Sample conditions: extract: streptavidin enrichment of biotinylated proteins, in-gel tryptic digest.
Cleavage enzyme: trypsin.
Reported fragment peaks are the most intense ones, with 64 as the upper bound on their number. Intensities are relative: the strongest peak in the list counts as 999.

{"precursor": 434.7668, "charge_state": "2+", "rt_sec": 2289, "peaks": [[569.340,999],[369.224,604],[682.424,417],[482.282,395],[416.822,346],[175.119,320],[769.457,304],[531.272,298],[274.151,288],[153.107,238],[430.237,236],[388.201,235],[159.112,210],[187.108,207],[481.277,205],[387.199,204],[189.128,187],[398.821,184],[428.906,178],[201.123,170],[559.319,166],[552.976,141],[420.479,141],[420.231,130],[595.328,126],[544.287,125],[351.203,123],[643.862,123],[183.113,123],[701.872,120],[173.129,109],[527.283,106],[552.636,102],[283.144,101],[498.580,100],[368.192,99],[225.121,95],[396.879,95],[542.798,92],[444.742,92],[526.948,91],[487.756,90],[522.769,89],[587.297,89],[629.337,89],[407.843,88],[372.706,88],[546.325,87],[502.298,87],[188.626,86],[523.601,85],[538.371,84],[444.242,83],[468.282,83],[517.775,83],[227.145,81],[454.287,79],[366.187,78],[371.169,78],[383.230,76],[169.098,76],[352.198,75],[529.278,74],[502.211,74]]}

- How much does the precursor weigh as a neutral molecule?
  It is 867.519 Da, since (m/z − 1.00728) × 2 gives that value.

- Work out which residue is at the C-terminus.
  Arginine, written R.

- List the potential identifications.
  {"VSLSLPPR": 0.99}

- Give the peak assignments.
  175.119 -> y1, 369.224 -> y3, 569.340 -> y5, 682.424 -> y6, 769.457 -> y7, 187.108 -> b2, 352.198 -> y3-NH3, 169.098 -> b2-H2O, 159.112 -> a2

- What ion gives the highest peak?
  The peak at m/z 569.340 comes from y5, that is, the last 5 residues (SLPPR), charge 1+.

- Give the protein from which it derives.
  Uncharacterized protein (TGME49_240060, A0A125YYK6), residues 654 to 661.

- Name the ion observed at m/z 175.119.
  m/z 175.119 is assigned as y1, that is, the last residue (R), charge 1+.